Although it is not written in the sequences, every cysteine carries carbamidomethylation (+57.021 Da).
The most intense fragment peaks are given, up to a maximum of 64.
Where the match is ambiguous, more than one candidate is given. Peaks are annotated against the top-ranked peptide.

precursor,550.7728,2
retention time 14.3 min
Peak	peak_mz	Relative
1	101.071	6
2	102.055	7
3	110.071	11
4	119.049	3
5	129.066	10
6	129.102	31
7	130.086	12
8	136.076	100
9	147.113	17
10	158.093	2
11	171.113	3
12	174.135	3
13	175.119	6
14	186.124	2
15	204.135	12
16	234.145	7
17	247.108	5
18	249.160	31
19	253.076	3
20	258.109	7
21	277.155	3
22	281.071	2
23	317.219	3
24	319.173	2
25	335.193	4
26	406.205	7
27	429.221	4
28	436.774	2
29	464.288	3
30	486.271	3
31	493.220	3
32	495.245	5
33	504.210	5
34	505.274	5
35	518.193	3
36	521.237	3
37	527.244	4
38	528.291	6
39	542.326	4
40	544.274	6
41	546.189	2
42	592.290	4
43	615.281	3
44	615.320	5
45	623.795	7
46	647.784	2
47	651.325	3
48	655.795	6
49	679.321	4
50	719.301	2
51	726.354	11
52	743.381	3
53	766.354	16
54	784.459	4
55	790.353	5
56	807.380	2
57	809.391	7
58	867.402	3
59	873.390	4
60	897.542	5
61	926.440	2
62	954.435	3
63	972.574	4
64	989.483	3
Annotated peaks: 147.11 -> y1; 234.15 -> y2; 335.19 -> y3; 651.33 -> b4; 766.35 -> b5; 867.40 -> b6; 954.44 -> b7; 129.10 -> y1-H2O; 130.09 -> y1-NH3; 926.44 -> a7; 136.08 -> imm Y
Leading candidate: RW(+31.99)IYDTSK (0.85); other (0.15)
Molecular formula: C49H73N13O16; Calculated monoisotopic mass: 1099.5298 Da; Mass error: +1.1 ppm; Neutral mass: 1099.531 Da

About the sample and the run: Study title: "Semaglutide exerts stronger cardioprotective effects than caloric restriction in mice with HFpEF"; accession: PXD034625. The analysed material came from Mus musculus. Digestion of the proteins employed trypsin. Fragmentation used: HCD.